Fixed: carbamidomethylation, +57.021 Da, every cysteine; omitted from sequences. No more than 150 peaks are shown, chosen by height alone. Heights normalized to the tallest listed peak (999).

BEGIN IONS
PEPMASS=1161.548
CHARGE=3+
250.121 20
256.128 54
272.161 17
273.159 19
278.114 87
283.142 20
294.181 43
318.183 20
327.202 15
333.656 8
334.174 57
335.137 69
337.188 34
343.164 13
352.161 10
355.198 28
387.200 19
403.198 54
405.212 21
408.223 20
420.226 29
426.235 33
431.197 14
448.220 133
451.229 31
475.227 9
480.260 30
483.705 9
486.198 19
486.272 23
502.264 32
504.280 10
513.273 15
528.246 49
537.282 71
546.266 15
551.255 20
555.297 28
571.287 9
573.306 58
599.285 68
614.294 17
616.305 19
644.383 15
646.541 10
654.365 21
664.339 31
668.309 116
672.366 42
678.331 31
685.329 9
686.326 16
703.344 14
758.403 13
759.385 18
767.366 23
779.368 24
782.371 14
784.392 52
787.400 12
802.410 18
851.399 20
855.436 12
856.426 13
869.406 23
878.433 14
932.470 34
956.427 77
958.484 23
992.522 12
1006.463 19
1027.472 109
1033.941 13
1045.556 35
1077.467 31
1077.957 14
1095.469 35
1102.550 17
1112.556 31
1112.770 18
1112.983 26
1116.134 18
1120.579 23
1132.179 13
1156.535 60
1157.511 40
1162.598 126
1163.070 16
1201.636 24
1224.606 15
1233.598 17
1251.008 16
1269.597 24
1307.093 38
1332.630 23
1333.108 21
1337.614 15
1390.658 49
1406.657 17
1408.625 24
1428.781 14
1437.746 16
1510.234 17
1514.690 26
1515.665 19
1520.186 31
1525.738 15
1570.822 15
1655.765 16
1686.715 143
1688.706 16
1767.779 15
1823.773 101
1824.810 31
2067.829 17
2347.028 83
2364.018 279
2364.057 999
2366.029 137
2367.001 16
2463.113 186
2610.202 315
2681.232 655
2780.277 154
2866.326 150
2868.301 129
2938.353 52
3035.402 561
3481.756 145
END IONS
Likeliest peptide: IGYNPASVAFVPISGWHGDNMLEASSNMGWFK
Certainty: 99%
Mods: none
Chemical formula: C159H228N40O45S2
Monoisotopic mass: 3481.6224 Da
Backbone bonds with an ion: 22 of 31
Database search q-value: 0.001
Peak assignments:
mz,ion
250.121,internal YN-28
256.128,internal PAS
278.114,internal YN
283.142,internal NPA
294.181,y2
318.183,internal VAF
334.174,b3
335.137,internal GYN
355.198,internal PASV
405.212,internal SVAF
420.226,a4
426.235,internal PASVA
431.197,b4-17
448.220,b4
480.260,y3
528.246,b5-17
537.282,y4
573.306,internal PASVAF
599.285,b6-17
616.305,b6
678.331,internal PISGWH
685.329,b7-18
686.326,b7-17
703.344,b7
782.371,y6
784.392,b8-18
802.410,b8
851.399,y7-18
855.436,b9-18
856.426,b9-17
869.406,y7
956.427,y8
1027.472,y9
1033.941,y18^2
1077.467,y19^2
1102.550,b11-17
1269.597,y11
1332.630,y24-17^2
1390.658,y25^2
1514.690,y13
1686.715,y15
1823.773,y16
2347.028,y21-17
2364.057,y21
2463.113,y22
2610.202,y23
2681.232,y24
2780.277,y25
2938.353,y27
3035.402,y28

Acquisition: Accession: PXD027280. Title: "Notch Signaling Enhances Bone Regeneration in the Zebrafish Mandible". The sample comes from Danio rerio. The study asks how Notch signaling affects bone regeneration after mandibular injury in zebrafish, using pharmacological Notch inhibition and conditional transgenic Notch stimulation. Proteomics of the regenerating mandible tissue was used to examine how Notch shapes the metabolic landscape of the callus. Sample details: material: regenerating mandible tissue. The digestion used trypsin. Mass spectrometer: Q Exactive HF. These are deconvoluted peaks, so an ion of higher charge, the precursor included, can appear at its 1+ m/z.